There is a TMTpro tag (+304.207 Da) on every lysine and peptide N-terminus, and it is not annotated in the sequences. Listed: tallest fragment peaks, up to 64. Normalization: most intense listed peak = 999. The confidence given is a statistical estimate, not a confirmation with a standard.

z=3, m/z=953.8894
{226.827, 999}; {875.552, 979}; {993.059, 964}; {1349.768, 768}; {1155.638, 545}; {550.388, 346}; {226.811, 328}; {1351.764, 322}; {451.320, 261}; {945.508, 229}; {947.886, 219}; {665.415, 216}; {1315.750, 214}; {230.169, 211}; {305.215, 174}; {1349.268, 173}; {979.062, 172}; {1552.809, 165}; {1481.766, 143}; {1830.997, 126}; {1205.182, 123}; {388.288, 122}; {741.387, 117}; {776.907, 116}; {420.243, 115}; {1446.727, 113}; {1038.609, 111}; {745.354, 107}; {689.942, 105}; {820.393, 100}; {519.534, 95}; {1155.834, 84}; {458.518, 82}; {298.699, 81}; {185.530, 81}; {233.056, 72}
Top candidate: DKGEAENEAKPIDVK
Confidence: secure
Mods: only the fixed ones
Chemical formula: C101[13C]28H215N23[15N]8O39
Theoretical neutral mass: 2858.6496 Da
Intensity explained: 51%
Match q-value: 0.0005
Neutral mass: 2858.646 Da
Interpreted peaks: 875.552 y5, 993.059 b10^2, 1155.638 b13^2, 550.388 y2, 451.320 y1, 947.886 precursor-H2O^3, 665.415 y3, 305.215 whole tag, 1552.809 b9, 1481.766 b8, 1205.182 b14^2, 741.387 b8^2, 776.907 b9^2, 420.243 b1, 1038.609 b4, 689.942 y7^2

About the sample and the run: The sample was digested using trypsin. Mass spectrometer used: Orbitrap Fusion Lumos.